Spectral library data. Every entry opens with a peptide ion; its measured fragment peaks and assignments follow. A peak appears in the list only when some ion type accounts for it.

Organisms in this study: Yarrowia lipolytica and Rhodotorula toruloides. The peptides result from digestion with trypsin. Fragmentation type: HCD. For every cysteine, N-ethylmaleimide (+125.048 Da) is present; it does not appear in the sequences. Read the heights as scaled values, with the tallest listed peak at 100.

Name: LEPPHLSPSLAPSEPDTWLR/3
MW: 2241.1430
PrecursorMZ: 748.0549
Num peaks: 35
157.096 3 int. SP-CO
167.080 2 int. SP-H2O
185.091 5 int. SP
215.137 13 a2
243.133 17 b2
296.123 10 int. PSE-H2O
314.133 7 int. PSE
394.208 8 y6(2+)
445.255 3 int. PPHL
527.290 5 b10-H2O(2+)
532.285 4 int. PPHLS
536.295 6 b10(2+)
541.766 7 y9-H2O(2+)
550.772 89 y9(2+)
571.811 5 b11(2+)
575.330 7 y4
586.291 12 y10(2+)
687.383 5 b6
774.413 7 b7
787.410 60 y6
903.470 3 y16(2+)
916.453 11 y7
940.488 4 b9-H2O
958.499 8 b9
991.515 3 y18-H2O(2+)
1000.515 34 y18(2+)
1003.485 21 y8
1053.573 4 b10-H2O
1071.581 19 b10
1082.525 4 y9-H2O
1100.538 100 y9
1124.612 4 b11-H2O
1142.622 57 b11
1171.576 7 y10
1455.752 4 b14
Certainty: almost certain, 99%